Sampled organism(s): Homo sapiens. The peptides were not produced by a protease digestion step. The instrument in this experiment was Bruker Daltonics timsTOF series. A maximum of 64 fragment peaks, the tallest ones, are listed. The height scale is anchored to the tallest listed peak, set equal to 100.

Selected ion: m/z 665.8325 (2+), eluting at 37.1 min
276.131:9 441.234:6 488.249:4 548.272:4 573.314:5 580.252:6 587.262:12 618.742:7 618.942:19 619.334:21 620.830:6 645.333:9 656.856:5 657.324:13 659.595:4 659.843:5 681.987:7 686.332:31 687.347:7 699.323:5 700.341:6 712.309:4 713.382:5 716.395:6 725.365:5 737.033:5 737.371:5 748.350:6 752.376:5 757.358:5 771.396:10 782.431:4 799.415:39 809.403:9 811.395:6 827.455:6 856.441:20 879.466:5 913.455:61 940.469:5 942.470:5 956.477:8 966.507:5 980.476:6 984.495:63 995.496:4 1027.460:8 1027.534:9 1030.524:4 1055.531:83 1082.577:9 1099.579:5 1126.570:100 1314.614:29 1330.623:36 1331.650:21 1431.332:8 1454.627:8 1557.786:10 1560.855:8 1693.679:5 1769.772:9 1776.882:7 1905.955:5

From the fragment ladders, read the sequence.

The precursor's neutral mass is 1329.650 Da, given m/z 665.8325 and charge 2+.

For the b series, read from the N-terminus and start from a proton (1.007):
b? 587.262: +586.255 = a gap that this step does not resolve
b? 686.332: +99.070 = V
b? 799.415: +113.083 = L/I
b? 856.441: +57.026 = G
b? 913.455: +57.014 = G
b? 984.495: +71.040 = A
b? 1055.531: +71.036 = A
b? 1126.570: +71.039 = A
Remainder from the last b ion to MH+ minus water: 186.08 = W

These steps get as far as [gap 586.255]VLGGAAAW, leaving the gaps open. Each L may be isoleucine.

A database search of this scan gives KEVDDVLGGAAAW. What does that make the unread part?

Gap 586.255 -> KEVDD (586.260)
Peptide mass: 1329.656 Da (calculated).

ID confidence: secure
Peak labels: 276.131 y2 | 645.333 y7 | 587.262 b5 | 686.332 b6 | 799.415 b7 | 856.441 b8 | 913.455 b9 | 984.495 b10 | 1055.531 b11 | 1126.570 b12 | 1027.534 a11 | 657.324 parent-NH3^2 | 687.347 b6 M+1